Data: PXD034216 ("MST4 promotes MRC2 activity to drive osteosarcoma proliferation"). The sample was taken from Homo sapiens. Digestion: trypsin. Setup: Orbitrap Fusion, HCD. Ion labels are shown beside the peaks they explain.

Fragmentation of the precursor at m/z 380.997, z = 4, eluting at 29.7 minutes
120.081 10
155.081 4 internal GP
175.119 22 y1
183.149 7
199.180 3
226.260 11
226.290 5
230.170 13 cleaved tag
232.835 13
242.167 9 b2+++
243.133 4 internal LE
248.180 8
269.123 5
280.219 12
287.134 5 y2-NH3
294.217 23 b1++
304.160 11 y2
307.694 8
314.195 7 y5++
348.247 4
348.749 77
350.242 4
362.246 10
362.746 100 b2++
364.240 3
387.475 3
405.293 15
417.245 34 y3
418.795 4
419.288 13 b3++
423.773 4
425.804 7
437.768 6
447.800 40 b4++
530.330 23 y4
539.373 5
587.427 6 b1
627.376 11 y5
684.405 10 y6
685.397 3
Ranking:
1. [TMT6plex]-K[TMT6plex]HIGPLLER, probability 99%
Mods: a TMT 6/10/11-plex tag on the N-terminus and a TMT 6/10/11-plex tag on K1
Molecular formula: C64[13C]8H123N17[15N]2O16
Intensity explained: 59%
Bonds covered: 8 of 8
Observed mass: 1519.959 Da
Residues the ladder does not order: none